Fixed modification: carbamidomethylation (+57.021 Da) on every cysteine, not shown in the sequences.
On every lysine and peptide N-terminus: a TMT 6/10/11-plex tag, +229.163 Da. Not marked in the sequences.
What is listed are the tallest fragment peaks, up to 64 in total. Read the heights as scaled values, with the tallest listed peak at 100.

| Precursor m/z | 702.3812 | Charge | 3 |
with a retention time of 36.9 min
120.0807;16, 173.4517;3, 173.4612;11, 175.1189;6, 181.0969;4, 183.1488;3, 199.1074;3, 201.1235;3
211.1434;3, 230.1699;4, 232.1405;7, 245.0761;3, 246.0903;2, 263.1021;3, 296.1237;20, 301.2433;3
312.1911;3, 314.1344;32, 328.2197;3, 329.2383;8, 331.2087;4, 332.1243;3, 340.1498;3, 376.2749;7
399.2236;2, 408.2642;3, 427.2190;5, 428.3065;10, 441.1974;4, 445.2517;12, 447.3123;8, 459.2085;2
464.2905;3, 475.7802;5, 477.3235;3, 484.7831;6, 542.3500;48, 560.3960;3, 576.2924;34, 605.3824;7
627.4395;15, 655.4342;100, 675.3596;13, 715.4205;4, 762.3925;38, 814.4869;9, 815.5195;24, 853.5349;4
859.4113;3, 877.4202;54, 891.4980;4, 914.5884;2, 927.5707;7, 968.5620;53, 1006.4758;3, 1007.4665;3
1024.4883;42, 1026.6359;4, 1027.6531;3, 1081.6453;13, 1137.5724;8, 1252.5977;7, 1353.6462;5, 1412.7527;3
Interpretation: VVNLPTDLFN[+0.9840]SVMNVGR, probability 99%
Modified residues: deamidation on N10; Error: +1.3 ppm; Explained intensity: 81%
Fragment ions:
120.0807;16 = Imm-F, 173.4517;3 = ?, 173.4612;11 = ?, 175.1189;6 = y1, 181.0969;4 = internal PT-H2O, 183.1488;3 = internal LP-CO, 199.1074;3 = internal PT, 201.1235;3 = ?
211.1434;3 = internal LP, 230.1699;4 = intact tag, 232.1405;7 = y2, 245.0761;3 = ?, 246.0903;2 = internal MN, 263.1021;3 = internal FN[+0.9840], 296.1237;20 = internal PTD-H2O, 301.2433;3 = a1
312.1911;3 = internal LPT, 314.1344;32 = internal PTD, 328.2197;3 = ?, 329.2383;8 = b1, 331.2087;4 = y3, 332.1243;3 = ?, 340.1498;3 = ?, 376.2749;7 = ?
399.2236;2 = ?, 408.2642;3 = ?, 427.2190;5 = internal LPTD, 428.3065;10 = b2, 441.1974;4 = ?, 445.2517;12 = y4, 447.3123;8 = ?, 459.2085;2 = ?
464.2905;3 = ?, 475.7802;5 = ?, 477.3235;3 = ?, 484.7831;6 = ?, 542.3500;48 = b3, 560.3960;3 = ?, 576.2924;34 = y5, 605.3824;7 = ?
627.4395;15 = a4, 655.4342;100 = b4, 675.3596;13 = y6, 715.4205;4 = ?, 762.3925;38 = y7, 814.4869;9 = ?, 815.5195;24 = ?, 853.5349;4 = b6
859.4113;3 = y8-H2O, 877.4202;54 = y8, 891.4980;4 = ?, 914.5884;2 = ?, 927.5707;7 = ?, 968.5620;53 = b7, 1006.4758;3 = y9-H2O, 1007.4665;3 = y9-NH3
1024.4883;42 = y9, 1026.6359;4 = ?, 1027.6531;3 = ?, 1081.6453;13 = b8, 1137.5724;8 = y10, 1252.5977;7 = y11, 1353.6462;5 = y12, 1412.7527;3 = b11-H2O

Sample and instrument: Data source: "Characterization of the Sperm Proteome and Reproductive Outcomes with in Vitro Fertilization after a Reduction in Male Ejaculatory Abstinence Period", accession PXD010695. This sample is of Homo sapiens origin. The sample: material: sperm from semen; clinical group: normal. The proteins had been digested by trypsin. Fragment spectra were generated by HCD and measured on Orbitrap Fusion.